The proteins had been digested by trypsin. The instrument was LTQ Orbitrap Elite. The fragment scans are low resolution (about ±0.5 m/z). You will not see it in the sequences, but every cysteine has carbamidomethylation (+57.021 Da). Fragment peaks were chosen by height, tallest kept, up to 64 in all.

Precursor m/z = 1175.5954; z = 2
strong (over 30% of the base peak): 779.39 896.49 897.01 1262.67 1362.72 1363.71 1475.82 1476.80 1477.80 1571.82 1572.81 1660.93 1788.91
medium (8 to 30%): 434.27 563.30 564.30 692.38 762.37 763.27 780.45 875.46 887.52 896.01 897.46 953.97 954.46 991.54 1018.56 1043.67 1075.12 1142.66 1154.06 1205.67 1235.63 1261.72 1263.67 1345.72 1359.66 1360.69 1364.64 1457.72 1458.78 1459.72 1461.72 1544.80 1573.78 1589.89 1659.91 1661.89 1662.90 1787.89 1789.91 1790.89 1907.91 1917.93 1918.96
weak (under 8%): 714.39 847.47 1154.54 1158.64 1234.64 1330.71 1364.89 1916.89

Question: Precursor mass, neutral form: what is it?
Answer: 2349.176 Da, i.e. (m/z − 1.00728) × 2.

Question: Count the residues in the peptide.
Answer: Length: 22 residues.

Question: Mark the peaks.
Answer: [(434.27, "y4"), (563.30, "y5"), (692.38, "y6"), (779.39, "y7"), (991.54, "y9"), (1261.72, "y12"), (1362.72, "y13"), (1475.82, "y14"), (1659.91, "y16"), (896.01, "y17++"), (953.97, "y18++"), (762.37, "b7"), (875.46, "b8"), (1359.66, "b13"), (1458.78, "b14"), (1571.82, "b15"), (1787.89, "b17"), (1916.89, "b18"), (1345.72, "y13-NH3"), (1457.72, "y14-H2O"), (847.47, "a8"), (763.27, "b7 isotope"), (780.45, "y7 isotope"), (1363.71, "y13 isotope"), (1459.72, "b14 isotope")]

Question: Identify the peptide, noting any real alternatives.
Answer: AMLEDMAILTGGRVISEEVGMK
Match probability: 0.99

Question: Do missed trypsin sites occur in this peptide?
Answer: 1: after R13.

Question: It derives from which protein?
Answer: Chaperonin GroEL (groEL, A0A1E7YW66), residues 287 to 308.